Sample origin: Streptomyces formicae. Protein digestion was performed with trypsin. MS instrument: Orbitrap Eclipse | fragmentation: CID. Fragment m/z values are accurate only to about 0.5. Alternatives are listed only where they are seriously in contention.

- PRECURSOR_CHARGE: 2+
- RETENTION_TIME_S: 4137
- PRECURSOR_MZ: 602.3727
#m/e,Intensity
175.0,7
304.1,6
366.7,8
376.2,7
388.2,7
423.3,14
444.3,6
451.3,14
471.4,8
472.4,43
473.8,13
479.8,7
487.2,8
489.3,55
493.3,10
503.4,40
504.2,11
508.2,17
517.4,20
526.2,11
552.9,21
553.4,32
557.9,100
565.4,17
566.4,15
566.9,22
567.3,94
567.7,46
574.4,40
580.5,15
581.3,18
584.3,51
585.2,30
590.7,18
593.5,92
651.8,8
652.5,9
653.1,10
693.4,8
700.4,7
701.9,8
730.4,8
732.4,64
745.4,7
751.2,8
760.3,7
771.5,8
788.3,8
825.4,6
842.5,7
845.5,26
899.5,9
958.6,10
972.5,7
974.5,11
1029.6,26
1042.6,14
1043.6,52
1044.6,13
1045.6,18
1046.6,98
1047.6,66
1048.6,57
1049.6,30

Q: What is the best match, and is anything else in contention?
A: (+304.21)-GAAVELLAR
Probability: 0.99

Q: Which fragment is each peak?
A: 175.0 y1, 472.4 y4, 593.5 prec-H2O 2+, 700.4 y6, 732.4 b5, 771.5 y7, 825.4 y8-NH3, 842.5 y8, 845.5 b6, 958.6 b7, 1029.6 b8

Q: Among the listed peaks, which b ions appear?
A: b5, b6, b7 and b8.